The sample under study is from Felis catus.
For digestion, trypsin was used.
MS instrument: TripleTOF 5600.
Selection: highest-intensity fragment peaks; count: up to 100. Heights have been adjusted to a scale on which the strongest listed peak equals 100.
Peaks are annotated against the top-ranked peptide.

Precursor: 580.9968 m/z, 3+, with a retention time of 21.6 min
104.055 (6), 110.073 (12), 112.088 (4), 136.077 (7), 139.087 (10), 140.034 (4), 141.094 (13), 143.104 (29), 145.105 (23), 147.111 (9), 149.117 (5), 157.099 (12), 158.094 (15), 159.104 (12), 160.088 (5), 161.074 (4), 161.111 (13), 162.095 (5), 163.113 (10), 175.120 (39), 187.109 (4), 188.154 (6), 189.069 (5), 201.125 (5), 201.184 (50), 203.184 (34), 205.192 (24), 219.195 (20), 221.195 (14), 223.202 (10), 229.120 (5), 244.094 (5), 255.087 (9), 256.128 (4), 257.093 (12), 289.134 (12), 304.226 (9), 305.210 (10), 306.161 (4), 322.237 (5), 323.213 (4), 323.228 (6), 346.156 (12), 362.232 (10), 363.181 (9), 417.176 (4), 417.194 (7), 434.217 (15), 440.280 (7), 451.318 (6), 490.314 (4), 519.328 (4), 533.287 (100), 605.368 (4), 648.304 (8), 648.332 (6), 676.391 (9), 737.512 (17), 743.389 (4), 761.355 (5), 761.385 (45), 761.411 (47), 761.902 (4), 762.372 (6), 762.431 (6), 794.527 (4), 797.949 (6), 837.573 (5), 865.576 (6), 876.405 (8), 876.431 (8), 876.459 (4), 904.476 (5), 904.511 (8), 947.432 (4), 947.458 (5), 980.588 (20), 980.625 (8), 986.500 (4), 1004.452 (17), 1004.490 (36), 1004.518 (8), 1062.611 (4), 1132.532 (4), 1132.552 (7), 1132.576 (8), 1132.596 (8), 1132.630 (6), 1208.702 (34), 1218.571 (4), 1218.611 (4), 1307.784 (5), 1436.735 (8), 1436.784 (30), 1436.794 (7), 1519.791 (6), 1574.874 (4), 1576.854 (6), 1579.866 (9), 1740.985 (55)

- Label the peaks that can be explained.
  y1 +R: 175.12
y2 +M: 306.16
y3 +G: 363.18
y4 +A: 434.22
y5 +V: 533.29
y6 +D: 648.30
y7 +L: 761.39
y8 +D: 876.43
y9 +A: 947.46
y10 +G: 1004.49
b1 +[+304.2054]-K[+304.2054]: 737.51
b2 +G: 794.53
b3 +A: 865.58
b4 +D: 980.59
b6 +LD: 1208.70
b7 +V: 1307.78
y1-NH3: 158.09
y2-NH3: 289.13
y3-NH3: 346.16
y4-NH3: 417.19
y7-H2O: 743.39
a3: 837.57
precursor: 1740.99
internal GAD: 244.09
imm M: 104.06
imm R-NH3: 112.09
intact tag: 305.21

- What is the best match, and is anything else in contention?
  * [+304.2054]-K[+304.2054]GADLDVAGMR (99%)